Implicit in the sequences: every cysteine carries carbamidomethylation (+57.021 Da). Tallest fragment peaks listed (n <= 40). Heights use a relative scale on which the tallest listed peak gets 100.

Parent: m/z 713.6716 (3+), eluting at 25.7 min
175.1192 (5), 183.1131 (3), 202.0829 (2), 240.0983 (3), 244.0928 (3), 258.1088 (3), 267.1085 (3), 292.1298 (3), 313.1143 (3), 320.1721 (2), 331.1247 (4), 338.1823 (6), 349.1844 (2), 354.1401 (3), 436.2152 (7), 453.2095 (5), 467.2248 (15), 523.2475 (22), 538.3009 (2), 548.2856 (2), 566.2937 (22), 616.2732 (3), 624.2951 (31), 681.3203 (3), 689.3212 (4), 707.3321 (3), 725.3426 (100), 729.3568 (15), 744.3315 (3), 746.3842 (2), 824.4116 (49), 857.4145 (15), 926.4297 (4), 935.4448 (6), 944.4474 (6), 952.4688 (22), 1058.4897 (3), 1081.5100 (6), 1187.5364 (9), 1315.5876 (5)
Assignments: 175.1192 y1, 349.1844 y3, 436.2152 y4, 523.2475 y5, 624.2951 y6, 725.3426 y7, 824.4116 y8, 952.4688 y9, 1081.5100 y10, 338.1823 b3, 467.2248 b4, 566.2937 b5, 729.3568 b6, 857.4145 b7, 944.4474 b8, 1058.4897 b9, 1187.5364 b10, 1315.5876 b11, 707.3321 y7-H2O, 935.4448 y9-NH3, 183.1131 b2-H2O, 320.1721 b3-H2O, 548.2856 b5-H2O, 926.4297 b8-H2O, 538.3009 a5, 202.0829 internal SN, 240.0983 internal EQ-H2O, 244.0928 internal NE, 258.1088 internal EQ, 267.1085 internal HE, 292.1298 internal YQ, 313.1143 internal SNE-H2O, 331.1247 internal SNE, 354.1401 internal SHE, 453.2095 internal SHEV
Ranked matches: {"ISHEVYQSNEQVTTSSSSR": "99%"}
Modifications: none
Theoretical neutral mass: 2137.9876 Da
Error: +2.5 ppm
Matched intensity: 96%
Cleavages seen: 15 of 18
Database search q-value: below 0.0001
Protein: Dolichyl-diphosphooligosaccharide--protein glycosyltransferase subunit KCP2 (G4VG84)
Position in protein: 111-129

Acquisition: The sample comes from Schistosoma mansoni. Protease for the digest: trypsin.